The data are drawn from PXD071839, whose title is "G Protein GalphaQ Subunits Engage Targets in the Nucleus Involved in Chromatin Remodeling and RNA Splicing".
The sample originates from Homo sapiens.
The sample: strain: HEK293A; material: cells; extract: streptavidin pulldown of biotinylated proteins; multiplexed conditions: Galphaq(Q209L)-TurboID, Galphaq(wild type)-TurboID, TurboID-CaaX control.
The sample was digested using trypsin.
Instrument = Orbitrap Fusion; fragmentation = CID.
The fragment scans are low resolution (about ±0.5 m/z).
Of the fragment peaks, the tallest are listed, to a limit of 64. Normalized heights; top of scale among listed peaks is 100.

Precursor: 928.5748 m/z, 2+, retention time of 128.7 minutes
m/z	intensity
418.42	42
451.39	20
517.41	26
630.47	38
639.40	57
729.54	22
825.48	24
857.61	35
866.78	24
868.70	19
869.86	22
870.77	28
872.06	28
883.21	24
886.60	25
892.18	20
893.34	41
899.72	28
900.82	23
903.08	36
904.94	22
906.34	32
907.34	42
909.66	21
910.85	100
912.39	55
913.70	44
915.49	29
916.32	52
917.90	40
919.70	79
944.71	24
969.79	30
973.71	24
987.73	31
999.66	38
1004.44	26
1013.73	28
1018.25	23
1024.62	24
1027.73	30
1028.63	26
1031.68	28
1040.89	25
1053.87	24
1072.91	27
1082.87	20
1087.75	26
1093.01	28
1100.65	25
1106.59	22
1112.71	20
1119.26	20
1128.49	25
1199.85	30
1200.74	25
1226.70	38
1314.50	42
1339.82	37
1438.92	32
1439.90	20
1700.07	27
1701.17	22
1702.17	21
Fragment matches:
451.39  y1 +K(+304.21)
639.40  y3 +ST
825.48  y5 +SV
912.39  y6 +S
999.66  y7 +S
1112.71  y8 +L
1226.70  y9 +N
1339.82  y10 +I
1438.92  y11 +V
418.42  b1 +(+304.21)-L
517.41  b2 +V
630.47  b3 +I
857.61  b5 +NL
944.71  b6 +S
1031.68  b7 +S
1013.73  b7-H2O
1100.65  b8-H2O
919.70  parent-H2O++
1439.90  y11 iso1
Peptide: (+304.21)-LVINLSSSVSTK(+304.21)
Confidence: 99%
Alternative assignments: none found
Monoisotopic mass: 1855.1276 Da
Mass error: +4.0 ppm
Explained intensity: 34%
Backbone bonds with an ion: 9 of 11
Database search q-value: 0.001
Protein: Rapamycin-insensitive companion of mTOR (RICTOR, Q6R327)
Species: Homo sapiens
Observed mass: 1855.135 Da